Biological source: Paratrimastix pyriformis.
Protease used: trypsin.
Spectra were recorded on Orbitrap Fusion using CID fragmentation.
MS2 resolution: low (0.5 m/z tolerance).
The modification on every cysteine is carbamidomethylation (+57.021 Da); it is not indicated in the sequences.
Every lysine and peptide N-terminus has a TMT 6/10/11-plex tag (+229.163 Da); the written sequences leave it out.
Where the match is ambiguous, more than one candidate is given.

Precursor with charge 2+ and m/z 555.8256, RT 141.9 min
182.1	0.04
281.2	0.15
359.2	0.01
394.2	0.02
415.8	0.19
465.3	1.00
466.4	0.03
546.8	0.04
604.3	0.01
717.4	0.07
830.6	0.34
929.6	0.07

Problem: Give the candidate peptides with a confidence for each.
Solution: TCLLIVY, 99%

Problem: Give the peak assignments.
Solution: {"y1": 182.1, "y2": 281.2, "y3": 394.2, "parent-H2O++": 546.8, "b3": 604.3, "b4": 717.4, "b5": 830.6, "b6": 929.6}

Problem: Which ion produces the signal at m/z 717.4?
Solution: The identity of the m/z 717.4 peak is b4: the first 4 residues (TCLL), charge 1+.